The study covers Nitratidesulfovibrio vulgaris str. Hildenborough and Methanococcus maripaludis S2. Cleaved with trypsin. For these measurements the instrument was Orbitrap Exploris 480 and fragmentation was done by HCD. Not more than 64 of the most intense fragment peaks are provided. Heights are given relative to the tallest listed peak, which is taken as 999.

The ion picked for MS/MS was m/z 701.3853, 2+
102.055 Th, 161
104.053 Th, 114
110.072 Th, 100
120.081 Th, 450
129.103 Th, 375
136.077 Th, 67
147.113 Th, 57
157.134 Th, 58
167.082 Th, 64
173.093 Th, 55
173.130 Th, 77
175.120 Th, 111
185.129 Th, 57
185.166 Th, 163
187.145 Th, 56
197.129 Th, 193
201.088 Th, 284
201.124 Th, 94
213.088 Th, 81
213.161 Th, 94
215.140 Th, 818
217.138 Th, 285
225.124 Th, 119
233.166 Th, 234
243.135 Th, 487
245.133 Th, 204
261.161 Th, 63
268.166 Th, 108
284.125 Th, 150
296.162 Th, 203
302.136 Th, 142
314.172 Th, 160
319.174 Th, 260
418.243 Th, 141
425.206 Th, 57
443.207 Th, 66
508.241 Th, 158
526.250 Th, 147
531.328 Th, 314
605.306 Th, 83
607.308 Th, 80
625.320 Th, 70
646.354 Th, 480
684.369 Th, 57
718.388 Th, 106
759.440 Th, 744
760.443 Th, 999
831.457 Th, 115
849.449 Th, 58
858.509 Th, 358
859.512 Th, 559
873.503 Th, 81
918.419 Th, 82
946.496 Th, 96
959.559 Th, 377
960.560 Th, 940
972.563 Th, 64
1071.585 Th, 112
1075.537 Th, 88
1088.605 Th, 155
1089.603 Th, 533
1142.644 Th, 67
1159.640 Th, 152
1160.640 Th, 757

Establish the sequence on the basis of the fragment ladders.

The 2+ precursor ion, m/z 701.3853, has neutral mass 1400.756 Da.

The y-ion series, read from the C-terminus, with a start of 19.018 (water plus a proton):
y1 175.120: +156.102 = R
y3 319.174: +144.054 = a mass that would fit G + S
y4 418.243: +99.069 = V
y5 531.328: +113.085 = L/I
y6 646.354: +115.026 = D
y7 759.440: +113.086 = L/I
y8 858.509: +99.069 = V
y9 959.559: +101.050 = T
y10 1088.605: +129.046 = E
y11 1159.640: +71.035 = A
MH+ exceeds the last y ion by 242.12, corresponding to a mass that would fit E + L/I, or K + N

b ions read from the N-terminal end; the starting point is a proton (1.007):
b2 243.135: +242.128 = a mass that would fit E + L/I, or K + N
b3 314.172: +71.037 = A

From these steps alone: [gap 242.128]AETVLDLV[gap 144.054]R. Each L may be isoleucine.

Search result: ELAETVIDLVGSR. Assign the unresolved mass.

242.128: EL, 242.127 by calculation
144.054: GS, 144.053 by calculation
Its calculated mass is 1400.751 Da, and the precursor gives 1400.756.

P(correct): 0.99
Assignments:
  215.14 a2
  759.44 y7
  243.14 b2
  646.35 y6
  959.56 y9
  858.51 y8
  531.33 y5
  319.17 y3
  296.16 b3-H2O
  102.06 a1
  314.17 b3
  1088.61 y10
  1159.64 y11
  284.13 internal AET-H2O
  526.25 b5-H2O
  302.14 internal AET
  418.24 y4
  225.12 b2-H2O
  175.12 y1
  625.32 b6-H2O
  425.21 b4-H2O